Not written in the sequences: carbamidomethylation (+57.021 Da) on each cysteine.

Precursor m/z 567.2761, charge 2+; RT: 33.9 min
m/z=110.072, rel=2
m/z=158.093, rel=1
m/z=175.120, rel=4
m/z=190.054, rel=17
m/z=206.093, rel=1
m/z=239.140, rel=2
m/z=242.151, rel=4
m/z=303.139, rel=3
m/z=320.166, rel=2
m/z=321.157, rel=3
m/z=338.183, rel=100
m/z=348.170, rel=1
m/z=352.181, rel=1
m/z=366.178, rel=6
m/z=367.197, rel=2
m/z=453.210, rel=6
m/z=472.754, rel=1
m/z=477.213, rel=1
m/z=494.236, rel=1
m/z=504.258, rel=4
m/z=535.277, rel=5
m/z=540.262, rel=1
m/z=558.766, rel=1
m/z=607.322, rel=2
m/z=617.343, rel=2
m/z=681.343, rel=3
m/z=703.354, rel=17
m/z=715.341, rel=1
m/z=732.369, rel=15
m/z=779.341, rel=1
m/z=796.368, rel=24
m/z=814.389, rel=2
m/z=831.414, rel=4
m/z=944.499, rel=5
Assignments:
338.183: y2+
796.368: b6+
190.054: b1+
703.354: y5+
732.369: b6-CH4SO+
453.210: y3+
366.178: internal HID
535.277: p-CH4SO++
944.499: y7+
504.258: b4-CH4SO+
242.151: internal LQ
175.120: y1+
831.414: y6+
303.139: b2+
681.343: b5+
321.157: y2-NH3+
617.343: b5-CH4SO+
814.389: y6-NH3+
110.072: imm. H
367.197: b3-CH4SO+
239.140: b2-CH4SO+
352.181: y5++
494.236: internal QHID
779.341: b6-NH3+
472.754: y7++
158.093: y1-NH3+
558.766: p-NH3++
Peptide call: [Acetyl]-M[Oxidation]LQHIDYR (0.99)
Molecular formula: C49H76N14O15S
Monoisotopic mass: 1132.5335 Da
Explained intensity: 96%
Backbone bonds with an ion: 6 of 7
Observed mass: 1132.538 Da
Order taken from the database: H4-I5

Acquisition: Organism of origin: Homo sapiens. The digesting enzyme was trypsin. The fragmentation method was HCD.